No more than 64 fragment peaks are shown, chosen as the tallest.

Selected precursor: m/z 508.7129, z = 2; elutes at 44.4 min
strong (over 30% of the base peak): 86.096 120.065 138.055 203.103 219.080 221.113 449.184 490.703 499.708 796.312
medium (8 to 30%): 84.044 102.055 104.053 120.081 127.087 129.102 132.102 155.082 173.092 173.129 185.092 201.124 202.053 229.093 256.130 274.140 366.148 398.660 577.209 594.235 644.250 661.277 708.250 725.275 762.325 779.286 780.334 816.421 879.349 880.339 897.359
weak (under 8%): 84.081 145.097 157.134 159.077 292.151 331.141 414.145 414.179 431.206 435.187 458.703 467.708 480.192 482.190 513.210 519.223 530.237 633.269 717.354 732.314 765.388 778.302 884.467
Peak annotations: y_1 +T 120.065, y_2 +T 221.113, y_3 +A 292.151, b_2 +AM[Oxidation] 219.080, b_3 +F 366.148, b_4 +N 480.192, b_6 +GG 594.235, b_7 +M 725.275, b_8 +A 796.312, b_9 +T 897.359, y_1-H2O 102.055, y_2-H2O 203.103, y_3-H2O 274.140, y_6-H2O 519.223, y_7-H2O 633.269, y_8-H2O 780.334, b_2-CH4SO 155.082, b_6-CH4SO 530.237, b_6-NH3 577.209, b_7-CH4SO 661.277, b_7-NH3 708.250, b_8-CH4SO 732.314, b_8-H2O 778.302, b_8-NH3 779.286, b_9-H2O 879.349, b_9-NH3 880.339, prec-H2O²⁺ 499.708, internal AT-CO 145.097, internal AT 173.092, internal NGG 229.093, imm M 104.053, imm F 120.081
Best candidate: AM[Oxidation]FNGGMATT, firm, 99%
Molecular formula: C41H65N11O15S2; Monoisotopic mass: 1015.4103 Da; Mass error: +0.9 ppm; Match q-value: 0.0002; Residues the ladder does not order: A1-M2

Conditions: Sample species: Homo sapiens. The sample: run type: fraction series; strain: SK-N-MC expressing HLA-A*02:01; material: cells; health: Ewing sarcoma; treatment: interferon gamma; dose: 100 IU/mL; time: 24 h; extract: HLA class I peptides (bb7.2 immunoprecipitation); fraction: 5. No enzymatic digestion preceded the measurement of these peptides. Fragmentation by HCD; spectra measured on Orbitrap Fusion.